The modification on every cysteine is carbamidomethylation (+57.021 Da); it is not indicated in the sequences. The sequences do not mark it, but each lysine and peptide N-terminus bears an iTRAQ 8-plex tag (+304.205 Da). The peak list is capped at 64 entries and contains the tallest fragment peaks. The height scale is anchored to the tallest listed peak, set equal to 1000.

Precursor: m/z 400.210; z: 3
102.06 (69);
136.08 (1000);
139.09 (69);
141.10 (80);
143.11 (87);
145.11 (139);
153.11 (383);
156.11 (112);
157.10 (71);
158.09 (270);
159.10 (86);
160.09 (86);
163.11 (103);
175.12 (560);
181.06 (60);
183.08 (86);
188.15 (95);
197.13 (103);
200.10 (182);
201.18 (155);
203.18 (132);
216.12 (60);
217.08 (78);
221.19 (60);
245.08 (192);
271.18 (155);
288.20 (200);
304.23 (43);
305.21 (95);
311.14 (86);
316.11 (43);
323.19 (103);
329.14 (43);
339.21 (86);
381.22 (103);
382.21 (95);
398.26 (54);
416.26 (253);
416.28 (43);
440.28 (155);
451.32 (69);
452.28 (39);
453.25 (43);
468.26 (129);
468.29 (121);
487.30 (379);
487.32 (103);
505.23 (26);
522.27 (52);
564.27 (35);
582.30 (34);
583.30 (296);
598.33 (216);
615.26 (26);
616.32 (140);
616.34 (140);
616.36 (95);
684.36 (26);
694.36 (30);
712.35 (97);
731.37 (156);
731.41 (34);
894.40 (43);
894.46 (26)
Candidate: YDEAQLR, 0.99
Modifications: only the fixed ones; Elemental formula: C45[13C]7H83N14[15N]O17; Monoisotopic mass: 1197.6297 Da; Matched intensity: 55%; Bonds covered: 6 of 6; Protein's organism: Felis catus; Measured neutral mass: 1197.608 Da
Identified fragments: 175.12 y1, 288.20 y2, 416.26 y3, 487.30 y4, 616.34 y5, 731.37 y6, 583.30 b2, 712.35 b3, 158.09 y1-NH3, 271.18 y2-NH3, 598.33 y5-H2O, 894.40 b5-NH3, 440.28 a1, 684.36 a3, 200.10 internal AQ, 217.08 internal DE-CO, 245.08 internal DE, 102.06 Imm-E, 136.08 Imm-Y, 305.21 tag ion

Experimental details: The sample was sourced from Felis catus. Recorded for this sample: time: 7 days post-infection. Protease used: trypsin. Spectra were acquired on TripleTOF 5600.